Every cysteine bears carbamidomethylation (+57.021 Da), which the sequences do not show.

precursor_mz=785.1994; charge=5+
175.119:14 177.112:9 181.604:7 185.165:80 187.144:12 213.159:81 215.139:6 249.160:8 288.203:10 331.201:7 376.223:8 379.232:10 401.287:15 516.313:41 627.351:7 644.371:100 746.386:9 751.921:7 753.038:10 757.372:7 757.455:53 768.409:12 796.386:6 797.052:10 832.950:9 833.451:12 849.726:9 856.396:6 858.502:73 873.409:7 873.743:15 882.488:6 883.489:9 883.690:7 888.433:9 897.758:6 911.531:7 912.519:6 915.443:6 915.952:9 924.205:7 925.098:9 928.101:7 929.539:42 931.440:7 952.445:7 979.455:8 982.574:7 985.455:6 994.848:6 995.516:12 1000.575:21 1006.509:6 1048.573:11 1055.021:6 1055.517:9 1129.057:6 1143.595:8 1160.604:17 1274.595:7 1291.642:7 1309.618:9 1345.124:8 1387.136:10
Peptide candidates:
- VLYPNDNFFEGKELRLKQEYFMCAATLQDIIR (90%)
PTMs: only the fixed ones
Molecular formula: C178H273N45O51S2
Calculated mass: 3920.9594 Da
Precursor error: +0.3 ppm
Backbone bonds with an ion: 13 of 31
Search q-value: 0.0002
Protein match: Glycogen phosphorylase (Glyp, Q9XTL9)
Residues: 279-310
Species: Drosophila melanogaster
Observed mass: 3920.961 Da
Peak identities:
175.119	y1
288.203	y2
401.287	y3
516.313	y4
644.371	y5
757.455	y6
379.232	y6 2+
858.502	y7
929.539	y8
1000.575	y9
1160.604	y10
1291.642	y11
213.159	b2
376.223	b3
627.351	y5-NH3
911.531	y8-H2O
912.519	y8-NH3
982.574	y9-H2O
185.165	a2
187.144	int. TL-CO
215.139	int. TL

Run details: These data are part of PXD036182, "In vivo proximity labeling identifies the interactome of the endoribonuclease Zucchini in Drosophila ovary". Sample species: Drosophila melanogaster. Experimental condition: material: ovary; extract: streptavidin-enriched biotinylated peptides. The sample was digested using trypsin. Data were collected with HCD fragmentation on Orbitrap Eclipse.